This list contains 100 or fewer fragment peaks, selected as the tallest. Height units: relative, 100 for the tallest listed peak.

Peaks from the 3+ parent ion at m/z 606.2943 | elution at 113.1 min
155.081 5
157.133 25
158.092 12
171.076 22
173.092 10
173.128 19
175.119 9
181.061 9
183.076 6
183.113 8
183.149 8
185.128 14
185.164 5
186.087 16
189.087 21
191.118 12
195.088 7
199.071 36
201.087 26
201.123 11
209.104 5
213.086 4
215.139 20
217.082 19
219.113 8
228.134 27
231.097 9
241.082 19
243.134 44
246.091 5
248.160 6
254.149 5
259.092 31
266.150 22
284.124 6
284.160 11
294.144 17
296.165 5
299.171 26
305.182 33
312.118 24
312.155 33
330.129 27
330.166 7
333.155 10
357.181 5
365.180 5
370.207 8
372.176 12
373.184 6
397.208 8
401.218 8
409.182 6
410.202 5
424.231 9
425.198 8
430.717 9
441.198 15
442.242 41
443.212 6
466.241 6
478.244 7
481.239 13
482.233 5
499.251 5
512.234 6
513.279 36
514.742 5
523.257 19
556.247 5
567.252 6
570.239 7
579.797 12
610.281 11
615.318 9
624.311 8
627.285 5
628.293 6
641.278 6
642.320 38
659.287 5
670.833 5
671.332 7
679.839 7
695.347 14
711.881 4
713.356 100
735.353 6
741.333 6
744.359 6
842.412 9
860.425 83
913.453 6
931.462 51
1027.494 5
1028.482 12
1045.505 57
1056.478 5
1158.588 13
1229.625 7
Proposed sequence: ESLEEALNAFAEAHGTK (prob. 99%)
Modifications: none
Calculated mass: 1815.8639 Da
Explained intensity: 82%
Bond coverage: 14 of 16
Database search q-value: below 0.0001
Species: Ruegeria pomeroyi
Precursor neutral mass: 1815.861 Da
Order not shown by the fragments: E1-S2, T16-K17
Peaks accounted for:
- y(7), 713.356
- y(8), 860.425
- y(10), 1045.505
- y(9), 931.462
- int(LE), 243.134
- y(4), 442.242
- y(6), 642.320
- y(5), 513.279
- b(2)-H2O, 199.071
- b(3)-H2O, 312.155
- y(3), 305.182
- int(EE), 259.092
- int(EEA), 330.129
- int(LN), 228.134
- int(ALN), 299.171
- int(EA), 201.087
- int(AL-CO), 157.133
- int(EEA-H2O), 312.118
- a(2), 189.087
- int(LE-CO), 215.139
- int(EE-H2O), 241.082
- b(2), 217.082
- int(SL-CO), 173.128
- y(10)++, 523.257
- int(NA), 186.087
- b(4)-H2O, 441.198
- y(7)-H2O, 695.347
- int(AL), 185.128
- y(11), 1158.588
- y(10)-NH3, 1028.482
- int(NA-CO), 158.092
- int(AF-CO), 191.118
- int(LEE), 372.176
- y(11)++, 579.797
- int(SL), 201.123
- int(EA-CO), 173.092
- int(NAF), 333.155
- y(8)++, 430.717
- y(4)-H2O, 424.231
- y(8)-H2O, 842.412
- int(EE-CO), 231.097
- y(12)++, 615.318
- int(ALNA), 370.207
- y(6)-H2O, 624.311
- int(AF), 219.113
- int(SL-H2O), 183.113
- y(12), 1229.625
- int(HG), 195.088
- y(13)-NH3++, 671.332
- b(3), 330.166
- y(13)++, 679.839
- b(5)-H2O, 570.239
- int(EA-H2O), 183.076
- b(6)-H2O, 641.278
- y(14)++, 744.359
- y(14)-H2O++, 735.353
- int(LEEA), 443.212
- y(2), 248.160
- y(9)-H2O, 913.453
- int(AEAH), 409.182
- y(10)-H2O, 1027.494
- b(6), 659.287
- y(13)-H2O++, 670.833
- y(7)++, 357.181
- y(10)-NH3++, 514.742
- int(AH), 209.104

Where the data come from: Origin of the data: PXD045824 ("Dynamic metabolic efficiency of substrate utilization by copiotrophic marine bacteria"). The study covers Alteromonas macleodii and Ruegeria pomeroyi DSS-3. Sample details: strain: DSS-3; material: cells; medium: glucose + acetate. Enzyme used for proteolysis: trypsin. Instrument used: Orbitrap Fusion.